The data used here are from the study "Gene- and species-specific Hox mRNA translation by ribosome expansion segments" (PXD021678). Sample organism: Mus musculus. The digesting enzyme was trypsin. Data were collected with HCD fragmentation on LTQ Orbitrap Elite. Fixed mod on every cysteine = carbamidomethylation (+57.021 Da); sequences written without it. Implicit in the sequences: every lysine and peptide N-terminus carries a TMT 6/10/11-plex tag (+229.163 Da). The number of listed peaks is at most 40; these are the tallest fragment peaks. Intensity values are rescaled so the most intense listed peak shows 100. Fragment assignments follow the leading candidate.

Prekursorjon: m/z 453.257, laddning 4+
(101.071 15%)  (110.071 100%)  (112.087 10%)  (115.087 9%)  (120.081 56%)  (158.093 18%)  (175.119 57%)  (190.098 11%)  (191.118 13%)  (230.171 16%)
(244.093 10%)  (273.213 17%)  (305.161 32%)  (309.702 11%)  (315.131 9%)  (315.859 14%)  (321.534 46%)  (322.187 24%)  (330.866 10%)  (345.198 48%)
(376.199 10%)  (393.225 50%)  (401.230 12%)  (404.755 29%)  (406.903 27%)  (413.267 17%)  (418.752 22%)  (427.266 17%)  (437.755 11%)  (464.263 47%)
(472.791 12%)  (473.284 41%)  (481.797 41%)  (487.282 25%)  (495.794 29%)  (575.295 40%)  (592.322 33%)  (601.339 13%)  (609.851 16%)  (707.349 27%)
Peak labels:
175.119  y1
322.187  y2
393.225  y3
464.263  y4
592.322  y5
707.349  y6
345.198  b1
427.266  b5++
495.794  b6++
330.866  b6+++
609.851  b8++
406.903  b8+++
158.093  y1-NH3
305.161  y2-NH3
376.199  y3-NH3
575.295  y5-NH3
418.752  b5-NH3++
487.282  b6-NH3++
601.339  b8-NH3++
244.093  internal-DQ
315.131  internal-DQA
101.071  imm. Q
110.071  imm. H
112.087  imm. R-NH3
120.081  imm. F
230.171  intact tag
Candidate: DRRPVHLDQAAFR
How sure: 99%
Mods: only the fixed ones
Bonds covered: 9 of 12
From protein: 5'-3' exoribonuclease 2 (Xrn2, Q9DBR1)
Measured neutral mass: 1808.999 Da
Residues whose order the peaks leave open: R2-V5